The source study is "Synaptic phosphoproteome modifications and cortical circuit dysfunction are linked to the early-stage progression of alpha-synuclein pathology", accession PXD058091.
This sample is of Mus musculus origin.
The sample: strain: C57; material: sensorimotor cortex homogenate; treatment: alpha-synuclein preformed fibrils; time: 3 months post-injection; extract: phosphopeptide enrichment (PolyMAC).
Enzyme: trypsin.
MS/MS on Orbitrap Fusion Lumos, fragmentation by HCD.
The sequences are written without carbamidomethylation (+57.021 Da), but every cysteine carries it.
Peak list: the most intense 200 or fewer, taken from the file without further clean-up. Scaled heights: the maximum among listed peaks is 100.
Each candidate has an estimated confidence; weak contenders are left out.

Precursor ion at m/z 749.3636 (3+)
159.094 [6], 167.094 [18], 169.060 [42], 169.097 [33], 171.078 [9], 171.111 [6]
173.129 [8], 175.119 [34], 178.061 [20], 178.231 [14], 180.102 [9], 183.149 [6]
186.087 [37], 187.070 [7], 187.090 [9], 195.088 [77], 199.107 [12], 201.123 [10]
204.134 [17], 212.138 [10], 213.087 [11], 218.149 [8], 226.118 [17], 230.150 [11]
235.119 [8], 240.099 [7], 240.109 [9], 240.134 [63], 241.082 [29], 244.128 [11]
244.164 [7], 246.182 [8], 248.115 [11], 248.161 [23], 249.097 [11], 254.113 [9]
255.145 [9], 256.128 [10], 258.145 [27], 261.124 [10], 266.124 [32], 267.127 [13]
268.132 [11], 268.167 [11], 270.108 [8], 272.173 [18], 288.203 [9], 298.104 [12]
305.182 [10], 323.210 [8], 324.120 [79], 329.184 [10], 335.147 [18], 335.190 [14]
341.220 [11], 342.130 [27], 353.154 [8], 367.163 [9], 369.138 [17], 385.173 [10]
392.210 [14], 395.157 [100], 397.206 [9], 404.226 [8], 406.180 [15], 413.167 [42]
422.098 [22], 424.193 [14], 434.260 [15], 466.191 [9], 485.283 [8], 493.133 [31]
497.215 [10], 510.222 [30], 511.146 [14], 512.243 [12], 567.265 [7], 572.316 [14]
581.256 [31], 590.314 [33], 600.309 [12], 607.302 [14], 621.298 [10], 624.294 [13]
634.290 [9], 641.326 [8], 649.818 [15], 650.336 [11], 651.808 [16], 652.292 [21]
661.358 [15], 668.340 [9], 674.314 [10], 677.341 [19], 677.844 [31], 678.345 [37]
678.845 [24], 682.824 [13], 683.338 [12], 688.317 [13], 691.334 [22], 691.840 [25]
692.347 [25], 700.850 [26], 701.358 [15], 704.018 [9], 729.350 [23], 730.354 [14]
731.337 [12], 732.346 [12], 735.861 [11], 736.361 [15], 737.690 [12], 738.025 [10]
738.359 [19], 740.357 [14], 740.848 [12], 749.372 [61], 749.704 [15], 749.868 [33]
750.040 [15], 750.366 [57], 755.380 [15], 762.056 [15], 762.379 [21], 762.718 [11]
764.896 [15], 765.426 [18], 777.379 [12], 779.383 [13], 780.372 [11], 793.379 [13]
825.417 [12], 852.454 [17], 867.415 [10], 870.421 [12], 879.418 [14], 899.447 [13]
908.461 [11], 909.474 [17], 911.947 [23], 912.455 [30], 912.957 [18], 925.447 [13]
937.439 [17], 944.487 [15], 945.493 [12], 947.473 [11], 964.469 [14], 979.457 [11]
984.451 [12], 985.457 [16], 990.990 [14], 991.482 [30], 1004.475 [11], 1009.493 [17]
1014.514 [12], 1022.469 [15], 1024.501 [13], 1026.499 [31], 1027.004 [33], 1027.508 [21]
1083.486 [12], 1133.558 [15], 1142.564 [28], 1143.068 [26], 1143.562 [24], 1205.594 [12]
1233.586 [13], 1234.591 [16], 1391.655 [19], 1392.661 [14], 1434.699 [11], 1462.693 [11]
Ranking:
  GHASAPYFGREEPSVAPTSTGK (prob. 90%)
Modifications: none
Formula: C98H148N28O33
Share of listed intensity explained: 18%
Bond coverage: 12 of 21
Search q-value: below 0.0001
From protein: NADH dehydrogenase [ubiquinone] 1 alpha subcomplex assembly factor 2 (Ndufaf2, Q59J78)
Observed mass: 2245.069 Da
Order not shown by the fragments: Y7-E12, P13-V15, P17-T18, G21-K22
Marked peaks: [(167.094, "a2"), (195.088, "b2"), (204.134, "y2"), (248.115, "b3-H2O"), (261.124, "b6++"), (266.124, "b3"), (267.127, "b3 isotope"), (305.182, "y3"), (335.147, "b4-H2O"), (353.154, "b4"), (392.210, "y4"), (406.180, "b5-H2O"), (424.193, "b5"), (590.314, "y6"), (651.808, "b12++"), (661.358, "y7"), (730.354, "y21+++"), (793.379, "b15++"), (911.947, "y17++"), (912.455, "y17++ isotope"), (912.957, "y17++ 2nd isotope"), (944.487, "y10"), (945.493, "y10 isotope"), (947.473, "y18++"), (990.990, "y19++"), (1026.499, "y20++"), (1027.004, "y20++ isotope"), (1027.508, "y20++ 2nd isotope")]